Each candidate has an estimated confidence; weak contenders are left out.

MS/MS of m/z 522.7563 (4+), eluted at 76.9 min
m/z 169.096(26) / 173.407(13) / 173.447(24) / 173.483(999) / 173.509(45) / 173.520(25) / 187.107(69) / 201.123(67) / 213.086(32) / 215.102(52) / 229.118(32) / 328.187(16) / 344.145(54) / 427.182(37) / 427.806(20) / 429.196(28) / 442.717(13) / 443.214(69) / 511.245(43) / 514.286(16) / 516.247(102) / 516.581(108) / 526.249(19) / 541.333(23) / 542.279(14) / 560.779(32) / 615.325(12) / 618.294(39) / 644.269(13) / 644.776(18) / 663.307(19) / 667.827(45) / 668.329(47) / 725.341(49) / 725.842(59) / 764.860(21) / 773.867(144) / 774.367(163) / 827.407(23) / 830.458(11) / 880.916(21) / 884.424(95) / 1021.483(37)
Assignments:
615.325	y4
827.407	y6 +PD
884.424	y7 +G
442.717	y7(2+)
1021.483	y8 +H
511.245	y8(2+)
560.779	y9(2+) +V
618.294	y10(2+) +D
667.827	y11(2+) +V
725.341	y12(2+) +D
773.867	y13(2+) +P
516.247	y13(3+)
880.916	y15(2+) +DV
215.102	b2 +VD
328.187	b3 +I
443.214	b4 +D
542.279	b5 +V
764.860	y13-H2O(2+)
187.107	a2
514.286	a5
344.145	int DID
427.182	int DVPD
429.196	int DVDV
526.249	int PDVDV
663.307	int PDVDVH
516.581	y13(3+)+i
668.329	y11(2+)+i
725.842	y12(2+)+i
774.367	y13(2+)+i
Match: VDIDVPDVDVHGPDW[+31.9898]HLK
Match confidence: very likely, 85%
Alternatives: none in contention
Elemental formula: C93H138N24O31
Calculated mass: 2086.9960 Da
Explained intensity: 52%
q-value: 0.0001

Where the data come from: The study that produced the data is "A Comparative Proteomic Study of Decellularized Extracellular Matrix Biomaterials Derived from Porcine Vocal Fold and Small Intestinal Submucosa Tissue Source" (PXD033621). The sample was taken from Sus scrofa. Experimental condition: material: small intestinal submucosa; treatment: decellularized (commercial). The proteins had been digested by trypsin. Instrument of acquisition: Orbitrap Fusion.